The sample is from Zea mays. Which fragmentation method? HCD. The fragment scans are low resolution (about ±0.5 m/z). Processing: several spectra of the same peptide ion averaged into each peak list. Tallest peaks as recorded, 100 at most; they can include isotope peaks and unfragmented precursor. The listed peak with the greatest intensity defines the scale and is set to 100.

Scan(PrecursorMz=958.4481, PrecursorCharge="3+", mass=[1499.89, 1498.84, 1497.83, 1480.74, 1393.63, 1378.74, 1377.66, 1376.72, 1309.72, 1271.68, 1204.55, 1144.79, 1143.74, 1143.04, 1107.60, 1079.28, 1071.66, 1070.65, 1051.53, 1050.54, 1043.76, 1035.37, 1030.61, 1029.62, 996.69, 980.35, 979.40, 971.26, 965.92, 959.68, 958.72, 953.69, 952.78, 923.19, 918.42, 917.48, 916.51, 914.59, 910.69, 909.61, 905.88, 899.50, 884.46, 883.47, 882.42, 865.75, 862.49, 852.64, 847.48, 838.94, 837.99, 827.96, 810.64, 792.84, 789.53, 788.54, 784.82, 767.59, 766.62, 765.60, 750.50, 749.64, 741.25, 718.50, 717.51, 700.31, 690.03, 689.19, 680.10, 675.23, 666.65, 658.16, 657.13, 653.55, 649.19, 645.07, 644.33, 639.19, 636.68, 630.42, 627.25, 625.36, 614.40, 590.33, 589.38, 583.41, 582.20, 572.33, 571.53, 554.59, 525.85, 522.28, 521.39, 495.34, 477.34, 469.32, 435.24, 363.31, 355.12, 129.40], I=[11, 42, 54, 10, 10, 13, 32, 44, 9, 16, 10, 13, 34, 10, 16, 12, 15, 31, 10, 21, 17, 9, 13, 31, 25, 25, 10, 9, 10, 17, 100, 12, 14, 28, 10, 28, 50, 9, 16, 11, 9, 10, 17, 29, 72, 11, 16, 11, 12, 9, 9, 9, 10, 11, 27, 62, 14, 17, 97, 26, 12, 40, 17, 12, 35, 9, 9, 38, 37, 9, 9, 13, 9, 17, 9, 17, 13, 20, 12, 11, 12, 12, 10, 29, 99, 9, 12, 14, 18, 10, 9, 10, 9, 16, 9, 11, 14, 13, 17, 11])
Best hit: KEGGEEHDPAGPTAPEQNLQAQPESTR
Estimated confidence: confident, 99%
Next best: none in contention
Molecular formula: C118H185N37O47 | Monoisotopic mass: 2872.3224 Da | Order taken from the database: K1-E6, H7-D8, P9-A10, T13-A14, P15-E16, P23-E24, S25-R27
Interpreted peaks:
ion	m/z
y3	363.31
b10++	525.85
b11++	554.59
y5	589.38
y5 M+1	590.33
b6	630.42
b13-H2O++	644.33
b13++ or b19+++	653.55
b14-H2O++	680.10
b14++	689.19
y6	717.51
y6 M+1	718.50
y13++	749.64
y7	788.54
y7 M+1	789.53
b8	882.42
b8 M+1	883.47
y8-NH3	899.50
y8	916.51
y8 M+1	917.48
b18++	923.19
parent-H2O+++	952.78
b19++ or b9	979.40
y19++	996.69
y9	1029.62
y9 M+1	1030.61
b20++	1043.76
b10	1050.54
b10 M+1	1051.53
b21++	1079.28
b11	1107.60
b22++	1143.04
y10	1143.74
y10 M+1	1144.79
b12	1204.55
y11	1271.68
b14	1376.72
b14 M+1	1377.66
y13	1497.83
y13 M+1	1498.84